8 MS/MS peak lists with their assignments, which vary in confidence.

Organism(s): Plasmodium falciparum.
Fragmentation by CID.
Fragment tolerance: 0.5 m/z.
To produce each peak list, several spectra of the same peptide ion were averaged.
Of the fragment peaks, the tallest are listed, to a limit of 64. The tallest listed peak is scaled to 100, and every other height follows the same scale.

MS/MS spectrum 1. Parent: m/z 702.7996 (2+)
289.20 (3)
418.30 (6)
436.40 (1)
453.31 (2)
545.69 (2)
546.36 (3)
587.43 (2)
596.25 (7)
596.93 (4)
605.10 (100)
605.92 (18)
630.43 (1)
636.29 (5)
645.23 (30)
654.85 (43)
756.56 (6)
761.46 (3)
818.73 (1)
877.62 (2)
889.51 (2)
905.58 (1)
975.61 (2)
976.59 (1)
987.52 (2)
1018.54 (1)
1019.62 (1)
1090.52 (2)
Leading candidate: SNLS[Phospho]S[Phospho]PIKENR 80%; or S[Phospho]NLSS[Phospho]PIKENR 10%
Localization is not certain.
Ion assignments for the leading candidate:
289.20 (3) (y(2))
418.30 (6) (y(3))
436.40 (1) (unassigned)
453.31 (2) (y(7)-H2O^2)
545.69 (2) (unassigned)
546.36 (3) (y(4))
587.43 (2) (unassigned)
596.25 (7) (unassigned)
596.93 (4) (unassigned)
605.10 (100) (unassigned)
605.92 (18) (unassigned)
630.43 (1) (unassigned)
636.29 (5) (unassigned)
645.23 (30) (unassigned)
654.85 (43) (unassigned)
756.56 (6) (y(6))
761.46 (3) (b(7)-H3PO4)
818.73 (1) (unassigned)
877.62 (2) (unassigned)
889.51 (2) (b(8)-H3PO4)
905.58 (1) (unassigned)
975.61 (2) (unassigned)
976.59 (1) (unassigned)
987.52 (2) (b(8))
1018.54 (1) (b(9)-H3PO4)
1019.62 (1) (b(9)-H3PO4 iso1)
1090.52 (2) (unassigned)

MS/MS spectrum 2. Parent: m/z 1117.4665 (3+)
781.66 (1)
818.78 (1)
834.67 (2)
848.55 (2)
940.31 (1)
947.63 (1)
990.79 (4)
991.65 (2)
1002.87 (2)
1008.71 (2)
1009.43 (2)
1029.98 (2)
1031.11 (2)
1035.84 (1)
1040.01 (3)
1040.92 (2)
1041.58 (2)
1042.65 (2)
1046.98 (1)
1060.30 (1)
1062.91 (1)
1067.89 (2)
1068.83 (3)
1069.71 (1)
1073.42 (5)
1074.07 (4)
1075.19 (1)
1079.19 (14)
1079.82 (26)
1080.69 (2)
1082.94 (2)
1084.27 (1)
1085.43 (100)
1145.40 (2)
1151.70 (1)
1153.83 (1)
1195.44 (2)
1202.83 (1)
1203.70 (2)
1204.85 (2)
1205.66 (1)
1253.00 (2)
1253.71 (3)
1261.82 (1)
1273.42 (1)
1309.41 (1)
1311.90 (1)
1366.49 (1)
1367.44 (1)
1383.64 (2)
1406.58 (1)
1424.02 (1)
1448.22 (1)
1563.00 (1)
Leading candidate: NDEENEDSQLVTNEGS[Phospho]DKDASTKDENMKK 40%; or NDEENEDSQLVT[Phospho]NEGSDKDASTKDENMKK 20%; or NDEENEDSQLVTNEGSDKDAST[Phospho]KDENMKK 15%; or NDEENEDSQLVTNEGSDKDAS[Phospho]TKDENMKK 15%
Localization is not certain.
Ion assignments for the leading candidate:
781.66 (1) (unassigned)
818.78 (1) (unassigned)
834.67 (2) (unassigned)
848.55 (2) (unassigned)
940.31 (1) (unassigned)
947.63 (1) (unassigned)
990.79 (4) (y(18)-H3PO4^2)
991.65 (2) (unassigned)
1002.87 (2) (unassigned)
1008.71 (2) (unassigned)
1009.43 (2) (unassigned)
1029.98 (2) (unassigned)
1031.11 (2) (unassigned)
1035.84 (1) (unassigned)
1040.01 (3) (unassigned)
1040.92 (2) (unassigned)
1041.58 (2) (unassigned)
1042.65 (2) (unassigned)
1046.98 (1) (unassigned)
1060.30 (1) (unassigned)
1062.91 (1) (unassigned)
1067.89 (2) (unassigned)
1068.83 (3) (b(28)^3)
1069.71 (1) (unassigned)
1073.42 (5) (unassigned)
1074.07 (4) (unassigned)
1075.19 (1) (unassigned)
1079.19 (14) (unassigned)
1079.82 (26) (y(28)^3 or y(19)-H2O^2)
1080.69 (2) (unassigned)
1082.94 (2) (unassigned)
1084.27 (1) (unassigned)
1085.43 (100) (unassigned)
1145.40 (2) (y(20)^2)
1151.70 (1) (unassigned)
1153.83 (1) (unassigned)
1195.44 (2) (unassigned)
1202.83 (1) (unassigned)
1203.70 (2) (unassigned)
1204.85 (2) (unassigned)
1205.66 (1) (unassigned)
1253.00 (2) (unassigned)
1253.71 (3) (unassigned)
1261.82 (1) (unassigned)
1273.42 (1) (unassigned)
1309.41 (1) (unassigned)
1311.90 (1) (unassigned)
1366.49 (1) (unassigned)
1367.44 (1) (unassigned)
1383.64 (2) (unassigned)
1406.58 (1) (unassigned)
1424.02 (1) (unassigned)
1448.22 (1) (unassigned)
1563.00 (1) (unassigned)

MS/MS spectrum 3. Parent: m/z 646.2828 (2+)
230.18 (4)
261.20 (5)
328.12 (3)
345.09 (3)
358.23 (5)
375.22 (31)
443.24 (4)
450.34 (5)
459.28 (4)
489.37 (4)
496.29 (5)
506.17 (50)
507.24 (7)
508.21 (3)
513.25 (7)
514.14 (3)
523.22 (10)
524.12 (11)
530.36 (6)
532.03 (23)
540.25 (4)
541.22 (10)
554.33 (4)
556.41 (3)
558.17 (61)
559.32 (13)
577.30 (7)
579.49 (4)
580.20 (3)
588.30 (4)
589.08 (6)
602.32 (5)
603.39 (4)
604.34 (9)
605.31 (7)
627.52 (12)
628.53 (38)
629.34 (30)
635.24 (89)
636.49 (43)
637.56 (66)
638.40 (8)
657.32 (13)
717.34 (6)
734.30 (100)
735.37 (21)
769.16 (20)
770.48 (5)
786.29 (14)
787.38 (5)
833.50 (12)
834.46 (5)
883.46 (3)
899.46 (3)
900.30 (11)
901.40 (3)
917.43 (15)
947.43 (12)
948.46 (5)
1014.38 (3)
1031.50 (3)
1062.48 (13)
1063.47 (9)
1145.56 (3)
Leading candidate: DNDNVVEMNNK 99%
Ion assignments:
230.18 (4) (b(2))
261.20 (5) (y(2))
328.12 (3) (b(3)-NH3)
345.09 (3) (b(3))
358.23 (5) (y(3)-NH3)
375.22 (31) (y(3))
443.24 (4) (unassigned)
450.34 (5) (unassigned)
459.28 (4) (unassigned)
489.37 (4) (unassigned)
496.29 (5) (unassigned)
506.17 (50) (y(4))
507.24 (7) (y(4) iso1)
508.21 (3) (unassigned)
513.25 (7) (unassigned)
514.14 (3) (unassigned)
523.22 (10) (unassigned)
524.12 (11) (unassigned)
530.36 (6) (unassigned)
532.03 (23) (y(9)^2)
540.25 (4) (b(5)-H2O)
541.22 (10) (b(5)-NH3)
554.33 (4) (unassigned)
556.41 (3) (unassigned)
558.17 (61) (b(5))
559.32 (13) (b(5) iso1)
577.30 (7) (unassigned)
579.49 (4) (unassigned)
580.20 (3) (unassigned)
588.30 (4) (unassigned)
589.08 (6) (unassigned)
602.32 (5) (unassigned)
603.39 (4) (unassigned)
604.34 (9) (unassigned)
605.31 (7) (unassigned)
627.52 (12) (unassigned)
628.53 (38) (unassigned)
629.34 (30) (unassigned)
635.24 (89) (y(5))
636.49 (43) (unassigned)
637.56 (66) (parent-H2O^2)
638.40 (8) (unassigned)
657.32 (13) (b(6))
717.34 (6) (y(6)-NH3)
734.30 (100) (y(6))
735.37 (21) (y(6) iso1)
769.16 (20) (unassigned)
770.48 (5) (unassigned)
786.29 (14) (b(7))
787.38 (5) (b(7) iso1)
833.50 (12) (y(7))
834.46 (5) (y(7) iso1)
883.46 (3) (unassigned)
899.46 (3) (b(8)-H2O)
900.30 (11) (b(8)-NH3)
901.40 (3) (b(8)-NH3 iso1)
917.43 (15) (b(8))
947.43 (12) (y(8))
948.46 (5) (y(8) iso1)
1014.38 (3) (b(9)-NH3)
1031.50 (3) (b(9))
1062.48 (13) (y(9))
1063.47 (9) (y(9) iso1)
1145.56 (3) (b(10))

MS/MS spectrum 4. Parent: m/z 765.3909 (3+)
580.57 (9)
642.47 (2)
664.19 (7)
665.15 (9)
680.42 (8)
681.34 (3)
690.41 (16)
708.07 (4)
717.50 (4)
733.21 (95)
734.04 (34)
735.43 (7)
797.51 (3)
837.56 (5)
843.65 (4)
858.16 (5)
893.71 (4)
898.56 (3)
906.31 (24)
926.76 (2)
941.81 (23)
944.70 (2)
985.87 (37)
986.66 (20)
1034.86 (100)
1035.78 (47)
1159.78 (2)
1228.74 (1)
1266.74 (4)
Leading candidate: LIGEAWGQLS[Phospho]PAQKAPYEKK 90%
Ion assignments:
580.57 (9) (y(10)^2)
642.47 (2) (unassigned)
664.19 (7) (unassigned)
665.15 (9) (y(17)-H2O^3)
680.42 (8) (unassigned)
681.34 (3) (unassigned)
690.41 (16) (y(18)^3)
708.07 (4) (unassigned)
717.50 (4) (y(6)-H2O)
733.21 (95) (parent-H3PO4^3)
734.04 (34) (unassigned)
735.43 (7) (unassigned)
797.51 (3) (unassigned)
837.56 (5) (b(8)-H2O)
843.65 (4) (unassigned)
858.16 (5) (unassigned)
893.71 (4) (unassigned)
898.56 (3) (unassigned)
906.31 (24) (y(15)^2)
926.76 (2) (unassigned)
941.81 (23) (y(16)^2)
944.70 (2) (unassigned)
985.87 (37) (y(18)-H3PO4^2)
986.66 (20) (unassigned)
1034.86 (100) (y(18)^2)
1035.78 (47) (unassigned)
1159.78 (2) (y(10))
1228.74 (1) (y(11)-H3PO4)
1266.74 (4) (unassigned)

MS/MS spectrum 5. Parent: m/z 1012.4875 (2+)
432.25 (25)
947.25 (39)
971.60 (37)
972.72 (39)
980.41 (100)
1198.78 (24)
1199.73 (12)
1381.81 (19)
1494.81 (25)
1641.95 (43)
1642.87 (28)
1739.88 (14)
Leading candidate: FHFLS[Phospho]NNINYYGTLIK 85%; or something else 15%
Ion assignments:
432.25 (25) (b(3))
947.25 (39) (unassigned)
971.60 (37) (y(8))
972.72 (39) (unassigned)
980.41 (100) (unassigned)
1198.78 (24) (y(10))
1199.73 (12) (y(10) iso1)
1381.81 (19) (y(12)-H3PO4)
1494.81 (25) (y(13)-H3PO4)
1641.95 (43) (y(14)-H3PO4)
1642.87 (28) (y(14)-H3PO4 iso1)
1739.88 (14) (y(14))

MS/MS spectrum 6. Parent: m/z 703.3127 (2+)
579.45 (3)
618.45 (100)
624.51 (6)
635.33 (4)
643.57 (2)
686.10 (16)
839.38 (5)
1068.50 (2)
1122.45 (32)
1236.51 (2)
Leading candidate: AVNPSIS[Phospho]STMYR 30%; or AVNPSISS[Phospho]TMYR 30%; or AVNPSISST[Phospho]MYR 15%; or AVNPS[Phospho]ISSTMYR 10%; or something else 15%
Localization is not certain.
Ion assignments for the leading candidate:
579.45 (3) (unassigned)
618.45 (100) (y(10)^2)
624.51 (6) (unassigned)
635.33 (4) (unassigned)
643.57 (2) (unassigned)
686.10 (16) (unassigned)
839.38 (5) (unassigned)
1068.50 (2) (b(10))
1122.45 (32) (unassigned)
1236.51 (2) (y(11)-H3PO4)

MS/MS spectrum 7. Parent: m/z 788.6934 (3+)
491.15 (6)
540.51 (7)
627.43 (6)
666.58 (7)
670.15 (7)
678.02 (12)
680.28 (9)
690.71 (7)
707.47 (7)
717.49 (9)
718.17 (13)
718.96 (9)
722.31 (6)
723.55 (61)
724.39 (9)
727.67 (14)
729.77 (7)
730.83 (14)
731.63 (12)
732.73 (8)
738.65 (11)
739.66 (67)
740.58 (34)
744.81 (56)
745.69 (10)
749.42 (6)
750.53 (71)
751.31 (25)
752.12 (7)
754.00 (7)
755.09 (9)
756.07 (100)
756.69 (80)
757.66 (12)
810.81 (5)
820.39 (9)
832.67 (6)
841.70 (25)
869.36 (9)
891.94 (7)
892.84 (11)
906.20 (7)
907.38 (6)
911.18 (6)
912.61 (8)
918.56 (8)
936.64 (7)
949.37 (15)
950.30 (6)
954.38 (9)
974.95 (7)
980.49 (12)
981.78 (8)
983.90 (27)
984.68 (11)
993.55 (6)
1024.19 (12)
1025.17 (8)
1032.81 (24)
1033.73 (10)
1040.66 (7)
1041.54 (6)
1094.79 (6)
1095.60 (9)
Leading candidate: WNS[Phospho]NTIDVFQVGQENNYKK 90%; or WNSNT[Phospho]IDVFQVGQENNYKK 5%
Localization is not certain.
Ion assignments for the leading candidate:
491.15 (6) (unassigned)
540.51 (7) (y(9)^2)
627.43 (6) (unassigned)
666.58 (7) (unassigned)
670.15 (7) (unassigned)
678.02 (12) (y(11)^2)
680.28 (9) (unassigned)
690.71 (7) (unassigned)
707.47 (7) (unassigned)
717.49 (9) (unassigned)
718.17 (13) (unassigned)
718.96 (9) (unassigned)
722.31 (6) (unassigned)
723.55 (61) (unassigned)
724.39 (9) (unassigned)
727.67 (14) (y(12)^2)
729.77 (7) (unassigned)
730.83 (14) (unassigned)
731.63 (12) (unassigned)
732.73 (8) (unassigned)
738.65 (11) (unassigned)
739.66 (67) (unassigned)
740.58 (34) (unassigned)
744.81 (56) (unassigned)
745.69 (10) (unassigned)
749.42 (6) (unassigned)
750.53 (71) (unassigned)
751.31 (25) (unassigned)
752.12 (7) (unassigned)
754.00 (7) (unassigned)
755.09 (9) (unassigned)
756.07 (100) (parent-H3PO4^3)
756.69 (80) (unassigned)
757.66 (12) (unassigned)
810.81 (5) (unassigned)
820.39 (9) (unassigned)
832.67 (6) (unassigned)
841.70 (25) (y(14)^2)
869.36 (9) (unassigned)
891.94 (7) (y(15)^2)
892.84 (11) (unassigned)
906.20 (7) (unassigned)
907.38 (6) (unassigned)
911.18 (6) (b(7))
912.61 (8) (unassigned)
918.56 (8) (unassigned)
936.64 (7) (unassigned)
949.37 (15) (y(16)^2)
950.30 (6) (unassigned)
954.38 (9) (unassigned)
974.95 (7) (unassigned)
980.49 (12) (y(8))
981.78 (8) (unassigned)
983.90 (27) (unassigned)
984.68 (11) (unassigned)
993.55 (6) (unassigned)
1024.19 (12) (unassigned)
1025.17 (8) (unassigned)
1032.81 (24) (y(17)^2)
1033.73 (10) (unassigned)
1040.66 (7) (y(18)-H3PO4^2)
1041.54 (6) (unassigned)
1094.79 (6) (unassigned)
1095.60 (9) (unassigned)

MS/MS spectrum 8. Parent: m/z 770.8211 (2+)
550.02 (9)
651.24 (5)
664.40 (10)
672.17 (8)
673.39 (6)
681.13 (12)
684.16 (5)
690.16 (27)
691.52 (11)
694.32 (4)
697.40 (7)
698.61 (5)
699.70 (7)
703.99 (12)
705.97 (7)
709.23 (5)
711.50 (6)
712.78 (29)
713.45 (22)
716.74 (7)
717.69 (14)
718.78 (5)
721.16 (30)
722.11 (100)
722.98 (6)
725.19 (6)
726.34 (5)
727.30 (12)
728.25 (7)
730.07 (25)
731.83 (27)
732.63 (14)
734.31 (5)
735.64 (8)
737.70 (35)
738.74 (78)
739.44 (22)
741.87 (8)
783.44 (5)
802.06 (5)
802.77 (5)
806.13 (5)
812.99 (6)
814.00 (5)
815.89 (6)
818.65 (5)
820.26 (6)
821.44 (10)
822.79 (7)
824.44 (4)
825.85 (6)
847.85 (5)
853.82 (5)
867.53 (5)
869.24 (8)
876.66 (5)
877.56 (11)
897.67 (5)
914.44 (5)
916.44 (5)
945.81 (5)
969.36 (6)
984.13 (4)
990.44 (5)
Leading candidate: GTADVT[Phospho]HDLQEM[Oxidation]K 85%; or GT[Phospho]ADVTHDLQEM[Oxidation]K 15%
Localization is not certain.
Ion assignments for the leading candidate:
550.02 (9) (unassigned)
651.24 (5) (unassigned)
664.40 (10) (y(5) or b(7)-H3PO4)
672.17 (8) (unassigned)
673.39 (6) (unassigned)
681.13 (12) (unassigned)
684.16 (5) (unassigned)
690.16 (27) (unassigned)
691.52 (11) (unassigned)
694.32 (4) (unassigned)
697.40 (7) (unassigned)
698.61 (5) (unassigned)
699.70 (7) (unassigned)
703.99 (12) (unassigned)
705.97 (7) (unassigned)
709.23 (5) (unassigned)
711.50 (6) (unassigned)
712.78 (29) (unassigned)
713.45 (22) (unassigned)
716.74 (7) (unassigned)
717.69 (14) (unassigned)
718.78 (5) (unassigned)
721.16 (30) (unassigned)
722.11 (100) (parent-H3PO4^2)
722.98 (6) (unassigned)
725.19 (6) (unassigned)
726.34 (5) (unassigned)
727.30 (12) (unassigned)
728.25 (7) (unassigned)
730.07 (25) (unassigned)
731.83 (27) (unassigned)
732.63 (14) (unassigned)
734.31 (5) (unassigned)
735.64 (8) (unassigned)
737.70 (35) (unassigned)
738.74 (78) (unassigned)
739.44 (22) (unassigned)
741.87 (8) (unassigned)
783.44 (5) (unassigned)
802.06 (5) (unassigned)
802.77 (5) (unassigned)
806.13 (5) (unassigned)
812.99 (6) (unassigned)
814.00 (5) (unassigned)
815.89 (6) (unassigned)
818.65 (5) (unassigned)
820.26 (6) (unassigned)
821.44 (10) (unassigned)
822.79 (7) (unassigned)
824.44 (4) (unassigned)
825.85 (6) (unassigned)
847.85 (5) (unassigned)
853.82 (5) (unassigned)
867.53 (5) (unassigned)
869.24 (8) (unassigned)
876.66 (5) (unassigned)
877.56 (11) (unassigned)
897.67 (5) (unassigned)
914.44 (5) (unassigned)
916.44 (5) (y(7))
945.81 (5) (unassigned)
969.36 (6) (unassigned)
984.13 (4) (unassigned)
990.44 (5) (b(9))